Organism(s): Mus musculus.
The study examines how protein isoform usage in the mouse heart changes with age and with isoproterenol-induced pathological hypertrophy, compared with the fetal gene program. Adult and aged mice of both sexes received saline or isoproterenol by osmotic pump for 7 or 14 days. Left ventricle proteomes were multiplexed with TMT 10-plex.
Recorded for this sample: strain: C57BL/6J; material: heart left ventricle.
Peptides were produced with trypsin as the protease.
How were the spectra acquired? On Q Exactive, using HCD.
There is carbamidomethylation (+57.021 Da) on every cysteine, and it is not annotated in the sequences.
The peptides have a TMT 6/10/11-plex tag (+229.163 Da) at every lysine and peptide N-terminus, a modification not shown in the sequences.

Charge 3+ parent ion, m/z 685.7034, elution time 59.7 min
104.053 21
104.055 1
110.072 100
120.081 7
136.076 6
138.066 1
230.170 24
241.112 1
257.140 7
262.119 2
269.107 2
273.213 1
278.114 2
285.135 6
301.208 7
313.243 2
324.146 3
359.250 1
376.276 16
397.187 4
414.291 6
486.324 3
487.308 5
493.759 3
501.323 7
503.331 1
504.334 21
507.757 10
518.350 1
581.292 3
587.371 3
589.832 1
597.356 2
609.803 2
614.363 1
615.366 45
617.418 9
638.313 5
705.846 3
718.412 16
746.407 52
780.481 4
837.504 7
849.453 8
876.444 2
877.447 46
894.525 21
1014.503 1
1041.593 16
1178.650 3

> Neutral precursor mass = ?
By the relation M = (m/z − 1.00728) × 3, M is 2054.088 Da.

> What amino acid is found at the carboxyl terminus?
Lysine [K].

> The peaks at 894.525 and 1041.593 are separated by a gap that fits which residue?
Measured gap 147.068 versus residue mass 147.068: a match to phenylalanine (F).

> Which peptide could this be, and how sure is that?
ALSNMMHFGGYIQK [99%]

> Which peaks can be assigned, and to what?
y1 at 376.276, y2 at 504.334, y3 at 617.418, y4 at 780.481, y5 at 837.504, y6 at 894.525, y7 at 1041.593, y8 at 1178.650, y8 2+ at 589.832, b1 at 301.208, b2 at 414.291, b3 at 501.323, b4 at 615.366, b5 at 746.407, b6 at 877.447, b7 at 1014.503, b7 2+ at 507.757, b8 2+ at 581.292, b9 2+ at 609.803, b10 2+ at 638.313, y1-NH3 at 359.250, y2-H2O at 486.324, y2-NH3 at 487.308, b4-H2O at 597.356, a1 at 273.213, a4 at 587.371, a5 at 718.412, a6 at 849.453, MH-CO internal at 241.112, HF-CO internal at 257.140, FGG internal at 262.119, MH internal at 269.107, GGY internal at 278.114, HF internal at 285.135, imm M at 104.053, imm H at 110.072, imm F at 120.081, imm Y at 136.076, intact tag at 230.170

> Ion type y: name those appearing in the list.
y1, y2, y3, y4, y5, y6, y7 and y8.

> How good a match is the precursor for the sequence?
By calculation the m/z is 685.7022, which means an error of +1.8 ppm.

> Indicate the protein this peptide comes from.
Troponin T, cardiac muscle (Tnnt2, P50752), residues 190 to 203.